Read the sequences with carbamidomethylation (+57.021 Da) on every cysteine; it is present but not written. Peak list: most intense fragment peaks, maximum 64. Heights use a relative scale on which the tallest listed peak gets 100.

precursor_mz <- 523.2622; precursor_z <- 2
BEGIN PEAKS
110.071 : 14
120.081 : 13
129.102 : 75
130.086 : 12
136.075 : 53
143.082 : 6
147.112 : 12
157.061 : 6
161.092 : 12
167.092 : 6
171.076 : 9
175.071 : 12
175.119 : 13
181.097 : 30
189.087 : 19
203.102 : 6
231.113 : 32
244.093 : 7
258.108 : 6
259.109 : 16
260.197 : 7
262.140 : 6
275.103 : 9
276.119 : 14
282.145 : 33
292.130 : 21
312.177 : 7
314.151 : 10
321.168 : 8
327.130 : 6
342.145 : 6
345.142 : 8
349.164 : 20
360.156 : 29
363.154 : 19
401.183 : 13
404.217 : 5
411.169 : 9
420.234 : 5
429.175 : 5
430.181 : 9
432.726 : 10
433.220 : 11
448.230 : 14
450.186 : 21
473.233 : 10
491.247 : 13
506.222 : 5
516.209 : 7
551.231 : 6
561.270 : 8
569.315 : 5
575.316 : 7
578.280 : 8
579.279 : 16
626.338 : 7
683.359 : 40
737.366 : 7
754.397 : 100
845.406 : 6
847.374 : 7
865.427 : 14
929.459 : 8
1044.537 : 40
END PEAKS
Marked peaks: 110.071: immonium H, 136.075: immonium Y, 175.119: y1, 275.103: b2-NH3, 292.130: b2, 312.177: y2, 432.726: y9-H2O++, 433.220: y9-NH3++, 569.315: y5, 626.338: y6, 683.359: y7, 737.366: y8-NH3, 754.397: y8, 865.427: y9-NH3
Peptide call: YQAGGSGIHR
Confidence in the match: 99%
Formula: C44H68N16O14; Precursor mass error: -0.2 ppm; Intensity explained: 32%; Cleavages seen: 6 of 9; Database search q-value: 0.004; Species: Mus musculus; Stretches of unproven order: Y1-Q2, S6-I8

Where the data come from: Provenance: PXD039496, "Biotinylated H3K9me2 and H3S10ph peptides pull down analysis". Species: Mus musculus. Sample conditions: strain: EGFP-SSC cell line; material: spermatogonial stem cell lysate; time: 48 h differentiation co-culture; extract: biotin-streptavidin peptide pull-down, on-bead digest. Enzyme: trypsin. Run on Orbitrap Fusion Lumos. Charge deconvolution was applied to those fragments whose charge was readable.